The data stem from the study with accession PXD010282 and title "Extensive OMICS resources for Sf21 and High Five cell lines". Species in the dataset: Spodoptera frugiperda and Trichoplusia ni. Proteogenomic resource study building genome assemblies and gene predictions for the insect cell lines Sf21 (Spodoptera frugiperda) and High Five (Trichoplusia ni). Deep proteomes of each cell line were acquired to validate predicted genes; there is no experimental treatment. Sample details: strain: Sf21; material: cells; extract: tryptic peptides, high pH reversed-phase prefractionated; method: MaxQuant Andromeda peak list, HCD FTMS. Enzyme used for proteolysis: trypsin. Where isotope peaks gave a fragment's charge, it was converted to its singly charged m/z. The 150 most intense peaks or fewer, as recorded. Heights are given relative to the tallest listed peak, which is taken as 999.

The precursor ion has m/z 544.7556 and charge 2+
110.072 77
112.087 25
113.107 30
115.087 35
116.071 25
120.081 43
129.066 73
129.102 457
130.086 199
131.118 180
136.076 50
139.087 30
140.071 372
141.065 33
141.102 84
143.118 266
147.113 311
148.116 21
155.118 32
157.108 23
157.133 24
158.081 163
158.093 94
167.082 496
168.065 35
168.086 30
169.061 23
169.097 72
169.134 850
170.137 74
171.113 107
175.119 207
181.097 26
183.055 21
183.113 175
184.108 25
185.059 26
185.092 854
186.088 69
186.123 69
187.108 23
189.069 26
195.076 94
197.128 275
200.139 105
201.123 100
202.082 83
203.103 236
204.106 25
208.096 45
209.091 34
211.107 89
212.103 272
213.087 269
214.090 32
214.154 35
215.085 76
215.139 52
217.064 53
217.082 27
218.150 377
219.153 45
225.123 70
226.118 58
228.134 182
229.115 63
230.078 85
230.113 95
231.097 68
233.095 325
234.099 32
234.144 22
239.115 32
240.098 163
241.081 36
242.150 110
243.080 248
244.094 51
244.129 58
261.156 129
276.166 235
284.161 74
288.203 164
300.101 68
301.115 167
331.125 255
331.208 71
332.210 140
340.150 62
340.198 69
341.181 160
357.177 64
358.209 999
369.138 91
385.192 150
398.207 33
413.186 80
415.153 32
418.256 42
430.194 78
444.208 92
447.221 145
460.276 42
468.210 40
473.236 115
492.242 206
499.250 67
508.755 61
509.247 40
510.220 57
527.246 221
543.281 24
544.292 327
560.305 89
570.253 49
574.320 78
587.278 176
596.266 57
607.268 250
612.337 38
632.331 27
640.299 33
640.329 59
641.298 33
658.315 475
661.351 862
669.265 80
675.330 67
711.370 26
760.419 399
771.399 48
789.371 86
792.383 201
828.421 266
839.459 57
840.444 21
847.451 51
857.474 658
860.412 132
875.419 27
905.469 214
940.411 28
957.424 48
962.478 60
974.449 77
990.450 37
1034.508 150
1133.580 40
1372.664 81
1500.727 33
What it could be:
  EMGLANDPNK	almost certain, 99%
Modifications: none
Chemical formula: C44H73N13O17S
Explained intensity: 23%
Bond coverage: 8 of 9
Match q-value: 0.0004
Source protein: Nucleolar protein 16 (LOC126912906, A0A2H1V7Q5)
Taxon: Spodoptera frugiperda
Identified fragments: y1 (147.113) | y2 (261.156) | y3 (358.209) | y4 (473.236) | y5 (587.278) | y6 (658.315) | y7 (771.399) | y8 (828.421) | y1-18 (129.102) | y1-17 (130.086) | y2-17 (244.129) | y3-18 (340.198) | y3-17 (341.181) | y5-17 (570.253) | y6-18 (640.299) | b2-18 (243.080) | b3-18 (300.101) | b4-18 (413.186) | a2 (233.095) | GLA internal (242.150) | AND internal (301.115) | y1 13C (148.116) | a2 13C (234.099)